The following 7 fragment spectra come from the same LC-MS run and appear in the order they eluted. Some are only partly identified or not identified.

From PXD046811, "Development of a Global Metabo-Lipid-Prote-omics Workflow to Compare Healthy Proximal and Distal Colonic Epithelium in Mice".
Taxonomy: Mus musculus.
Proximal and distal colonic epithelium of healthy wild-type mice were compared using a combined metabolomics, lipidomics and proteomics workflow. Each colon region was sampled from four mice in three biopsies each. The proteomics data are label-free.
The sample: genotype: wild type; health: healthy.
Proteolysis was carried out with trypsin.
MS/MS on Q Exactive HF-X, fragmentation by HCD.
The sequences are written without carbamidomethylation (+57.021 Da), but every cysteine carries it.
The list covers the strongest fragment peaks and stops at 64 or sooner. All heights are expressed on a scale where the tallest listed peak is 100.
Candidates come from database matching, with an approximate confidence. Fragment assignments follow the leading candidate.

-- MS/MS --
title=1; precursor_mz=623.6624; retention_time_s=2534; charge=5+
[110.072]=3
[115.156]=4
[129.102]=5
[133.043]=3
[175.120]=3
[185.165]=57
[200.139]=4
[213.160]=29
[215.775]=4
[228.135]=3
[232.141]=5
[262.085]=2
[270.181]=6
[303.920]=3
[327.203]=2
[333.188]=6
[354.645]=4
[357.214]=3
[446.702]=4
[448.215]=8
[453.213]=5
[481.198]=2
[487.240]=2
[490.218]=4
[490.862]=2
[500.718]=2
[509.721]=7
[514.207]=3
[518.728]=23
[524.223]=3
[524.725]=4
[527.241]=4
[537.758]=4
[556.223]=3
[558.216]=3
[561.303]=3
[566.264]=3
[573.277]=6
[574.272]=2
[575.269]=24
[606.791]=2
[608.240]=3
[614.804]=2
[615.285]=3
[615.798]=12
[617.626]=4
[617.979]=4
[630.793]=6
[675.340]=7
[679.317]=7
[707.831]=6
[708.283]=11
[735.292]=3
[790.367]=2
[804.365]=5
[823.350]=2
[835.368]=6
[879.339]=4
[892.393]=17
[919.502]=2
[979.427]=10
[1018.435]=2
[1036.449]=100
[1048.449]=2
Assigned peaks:
H immonium	110.072
a1	133.043
y1	175.120
y2	232.141
a2	262.085
y12(3+)	453.213
y8(2+)	487.240
b13(3+)	514.207
y9(2+)	537.758
y10(2+)	573.277
y11(2+)	630.793
y12(2+)	679.317
y13(2+)	707.831
b12(2+)	735.292
y15(2+)	823.350
b15(2+)	879.339
Candidate: CEHSQ[Ammonia-loss]ALHCHPEACGPDATCVNRPDGR
Confidence: 35%
Other candidates: none of these, 65%

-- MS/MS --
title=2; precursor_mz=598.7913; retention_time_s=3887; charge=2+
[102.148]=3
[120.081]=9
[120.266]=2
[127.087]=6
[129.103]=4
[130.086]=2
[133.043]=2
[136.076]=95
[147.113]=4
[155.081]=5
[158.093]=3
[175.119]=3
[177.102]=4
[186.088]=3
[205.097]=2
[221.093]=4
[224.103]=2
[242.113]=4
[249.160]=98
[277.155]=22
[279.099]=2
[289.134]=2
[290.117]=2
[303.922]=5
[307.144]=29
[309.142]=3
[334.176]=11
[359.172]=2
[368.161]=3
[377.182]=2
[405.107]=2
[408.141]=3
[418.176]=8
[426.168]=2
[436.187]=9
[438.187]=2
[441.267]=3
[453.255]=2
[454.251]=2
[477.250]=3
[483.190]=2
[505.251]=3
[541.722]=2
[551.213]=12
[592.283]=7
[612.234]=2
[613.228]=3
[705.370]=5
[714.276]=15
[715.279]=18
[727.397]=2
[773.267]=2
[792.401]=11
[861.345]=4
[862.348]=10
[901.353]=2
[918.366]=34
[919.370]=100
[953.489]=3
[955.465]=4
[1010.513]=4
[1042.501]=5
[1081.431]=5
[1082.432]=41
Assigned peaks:
a2	127.087
Y immonium	136.076
b2	155.081
y1-NH3	158.093
y1	175.119
b3-H2O	224.103
b3	242.113
y4	505.251
y5	592.283
y6	705.370
y7	792.401
y8	955.465
y9	1042.501
Candidate: GPSYSLSGSWR
Confidence: 95%
Explained intensity: 23%
Cleavages seen: 7 of 10
Taxon: Mus musculus
Cleavage: one end was not made by the enzyme

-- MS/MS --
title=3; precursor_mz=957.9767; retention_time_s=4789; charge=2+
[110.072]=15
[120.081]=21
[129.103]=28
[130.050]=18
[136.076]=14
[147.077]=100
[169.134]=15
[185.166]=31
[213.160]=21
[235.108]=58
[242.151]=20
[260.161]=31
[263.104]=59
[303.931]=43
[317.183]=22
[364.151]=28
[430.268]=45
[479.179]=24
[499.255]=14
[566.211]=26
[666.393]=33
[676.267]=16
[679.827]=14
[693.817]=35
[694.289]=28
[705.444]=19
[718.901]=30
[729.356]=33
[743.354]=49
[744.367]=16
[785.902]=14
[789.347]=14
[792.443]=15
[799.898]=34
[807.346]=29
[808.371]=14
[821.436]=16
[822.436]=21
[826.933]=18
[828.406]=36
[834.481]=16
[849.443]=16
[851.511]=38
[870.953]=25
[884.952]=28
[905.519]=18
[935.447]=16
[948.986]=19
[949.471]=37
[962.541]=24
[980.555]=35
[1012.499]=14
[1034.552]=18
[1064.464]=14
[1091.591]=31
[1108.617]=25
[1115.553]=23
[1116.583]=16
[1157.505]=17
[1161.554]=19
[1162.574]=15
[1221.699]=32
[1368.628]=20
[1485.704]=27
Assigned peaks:
H immonium	110.072
F immonium	120.081
y1-NH3	130.050
y1	147.077
int(VI-CO)	185.166
int(VI)	213.160
a2	235.108
y2-H2O	242.151
y2	260.161
b2	263.104
y3	317.183
b3	364.151
y4	430.268
b4	479.179
int(QLQE)	499.255
b5	566.211
y6	666.393
b6-H2O	676.267
b12(2+)	693.817
y13(2+)	718.901
b13(2+)	743.354
b7-H2O	789.347
b14(2+)	799.898
b7	807.346
y15(2+)	826.933
b15(2+)	828.406
y8-NH3	834.481
y8	851.511
b16(2+)	884.952
prec-H2O(2+)	948.986
prec-NH3(2+)	949.471
y9-H2O	962.541
y9	980.555
b9	1064.464
y10-NH3	1091.591
y10	1108.617
y11	1221.699
b12-H2O	1368.628
b13	1485.704
Candidate: DFTDSQLQEGKHVIGLQ
Confidence: 99%
Explained intensity: 71%
Cleavages seen: 14 of 16
Taxon: Mus musculus
Cleavage: one end was not made by the enzyme

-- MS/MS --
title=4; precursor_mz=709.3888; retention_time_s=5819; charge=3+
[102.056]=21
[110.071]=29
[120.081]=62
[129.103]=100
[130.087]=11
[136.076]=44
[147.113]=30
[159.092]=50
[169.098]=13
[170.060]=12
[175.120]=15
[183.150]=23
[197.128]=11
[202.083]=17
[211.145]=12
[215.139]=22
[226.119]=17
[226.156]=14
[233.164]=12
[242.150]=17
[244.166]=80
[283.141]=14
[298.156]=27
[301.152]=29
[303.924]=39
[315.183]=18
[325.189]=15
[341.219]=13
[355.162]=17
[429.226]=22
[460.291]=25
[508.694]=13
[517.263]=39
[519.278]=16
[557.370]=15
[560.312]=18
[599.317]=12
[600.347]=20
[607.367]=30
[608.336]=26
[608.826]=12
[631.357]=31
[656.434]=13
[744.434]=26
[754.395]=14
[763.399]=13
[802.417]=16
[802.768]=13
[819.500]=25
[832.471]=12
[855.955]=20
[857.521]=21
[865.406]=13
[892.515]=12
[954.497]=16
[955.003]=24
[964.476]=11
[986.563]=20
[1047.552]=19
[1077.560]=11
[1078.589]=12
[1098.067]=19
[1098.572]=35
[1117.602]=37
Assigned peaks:
E immonium	102.056
F immonium	120.081
y1-H2O	129.103
y1-NH3	130.087
Y immonium	136.076
y1	147.113
y2-H2O	226.156
y2	244.166
int(PQE)	355.162
b4	460.291
y5	557.370
b5	607.367
y6	656.434
y7	819.500
b7	832.471
y17-H2O(2+)	955.003
Candidate: KAFIFPQESSTAYVSLIPK
Confidence: 90%
Explained intensity: 36%
Cleavages seen: 8 of 18
Cleavage: one end was not made by the enzyme

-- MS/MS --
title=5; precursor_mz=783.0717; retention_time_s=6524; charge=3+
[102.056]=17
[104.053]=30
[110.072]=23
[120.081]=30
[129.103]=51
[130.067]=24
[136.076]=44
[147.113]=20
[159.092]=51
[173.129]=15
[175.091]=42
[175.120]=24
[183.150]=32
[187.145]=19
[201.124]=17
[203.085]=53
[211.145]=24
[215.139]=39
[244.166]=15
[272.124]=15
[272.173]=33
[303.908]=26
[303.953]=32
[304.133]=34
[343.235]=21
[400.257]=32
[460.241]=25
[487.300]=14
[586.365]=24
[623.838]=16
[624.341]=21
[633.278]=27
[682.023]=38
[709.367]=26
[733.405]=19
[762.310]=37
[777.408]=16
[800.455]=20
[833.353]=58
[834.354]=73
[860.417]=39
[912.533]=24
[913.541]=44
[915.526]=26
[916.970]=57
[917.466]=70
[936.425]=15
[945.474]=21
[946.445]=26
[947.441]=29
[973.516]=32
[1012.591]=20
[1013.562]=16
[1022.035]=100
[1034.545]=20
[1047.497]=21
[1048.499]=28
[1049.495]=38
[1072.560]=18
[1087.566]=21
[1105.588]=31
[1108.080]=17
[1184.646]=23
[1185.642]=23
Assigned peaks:
M immonium	104.053
y1-H2O	129.103
y1	147.113
a2	175.091
b2	203.085
b3	304.133
y3	343.235
y4	400.257
y16(2+)	916.970
y16(2+) isotope	917.466
y17(2+)	973.516
y18(2+)	1022.035
y19(2+)	1072.560
y20(2+)	1108.080
Candidate: MATPLLMRPMSMDNMLLGPVK via the M+1 peak
Confidence: 90%
Explained intensity: 30%
Cleavages seen: 8 of 20
Taxon: Mus musculus

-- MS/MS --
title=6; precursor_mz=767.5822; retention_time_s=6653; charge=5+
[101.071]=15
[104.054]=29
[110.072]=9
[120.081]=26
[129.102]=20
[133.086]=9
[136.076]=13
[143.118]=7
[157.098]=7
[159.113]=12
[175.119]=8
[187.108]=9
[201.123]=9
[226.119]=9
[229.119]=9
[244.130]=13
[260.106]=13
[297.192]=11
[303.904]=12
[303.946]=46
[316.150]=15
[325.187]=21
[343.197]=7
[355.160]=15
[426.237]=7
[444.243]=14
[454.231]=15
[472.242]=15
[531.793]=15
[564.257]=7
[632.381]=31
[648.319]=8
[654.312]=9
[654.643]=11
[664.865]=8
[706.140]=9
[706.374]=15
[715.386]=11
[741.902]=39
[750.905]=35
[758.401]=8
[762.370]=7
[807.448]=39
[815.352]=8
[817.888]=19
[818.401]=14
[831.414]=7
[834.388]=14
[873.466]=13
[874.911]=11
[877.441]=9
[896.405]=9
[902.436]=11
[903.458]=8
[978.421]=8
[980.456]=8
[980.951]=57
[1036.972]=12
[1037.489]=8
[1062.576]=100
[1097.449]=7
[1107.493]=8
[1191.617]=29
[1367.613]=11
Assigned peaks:
Q immonium	101.071
M immonium	104.054
H immonium	110.072
F immonium	120.081
Y immonium	136.076
y1	175.119
b12(2+)	664.865
b13-H2O(2+)	706.374
b13(2+)	715.386
b14-H2O(2+)	741.902
b14(2+)	750.905
b15(2+)	807.448
y7	815.352
y14(2+)	817.888
y15(2+)	874.911
y8	978.421
y17(2+)	980.951
y11	1367.613
Candidate: KGAVMLFPHTFVTAIMQPDNPGIFEIYCQAGSHR via the M+1 peak
Confidence: 85%
Other candidates: none of these, 15%
Explained intensity: 35%
Cleavages seen: 11 of 33
Taxon: Mus musculus

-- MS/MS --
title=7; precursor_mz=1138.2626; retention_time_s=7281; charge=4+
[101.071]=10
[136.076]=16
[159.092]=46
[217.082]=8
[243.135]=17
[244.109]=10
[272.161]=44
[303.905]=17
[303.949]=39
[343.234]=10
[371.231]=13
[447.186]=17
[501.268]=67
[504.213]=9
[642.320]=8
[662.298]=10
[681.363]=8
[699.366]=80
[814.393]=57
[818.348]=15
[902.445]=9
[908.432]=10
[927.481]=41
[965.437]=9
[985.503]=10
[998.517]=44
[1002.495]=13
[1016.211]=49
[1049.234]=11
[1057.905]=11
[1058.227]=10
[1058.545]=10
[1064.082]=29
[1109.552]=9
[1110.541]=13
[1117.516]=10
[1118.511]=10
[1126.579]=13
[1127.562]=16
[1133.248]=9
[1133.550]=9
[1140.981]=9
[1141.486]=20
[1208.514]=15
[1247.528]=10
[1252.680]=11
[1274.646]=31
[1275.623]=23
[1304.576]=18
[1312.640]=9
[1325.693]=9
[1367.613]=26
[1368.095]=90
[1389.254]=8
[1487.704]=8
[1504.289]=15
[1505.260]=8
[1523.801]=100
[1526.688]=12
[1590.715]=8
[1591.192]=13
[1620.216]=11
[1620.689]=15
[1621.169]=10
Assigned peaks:
Q immonium	101.071
Y immonium	136.076
W immonium	159.092
b2	217.082
int(GW)	244.109
int(PGYE)	447.186
y4	501.268
int(PGYEG)	504.213
y6-H2O	681.363
y6	699.366
y7	814.393
y16(2+)	908.432
y8	927.481
y9	998.517
y10-NH3	1109.552
y10	1126.579
b17(2+)	1141.486
b29(3+)	1208.514
b19(2+)	1247.528
y11	1312.640
b21(2+)	1368.095
b24(2+)	1526.688
b25(2+)	1591.192
Candidate: SEMIWN[Deamidated]FHCWVESWMTRPDLQPGYEGWQAIDPTPQEK
Confidence: 75%
Other candidates: none of these, 25%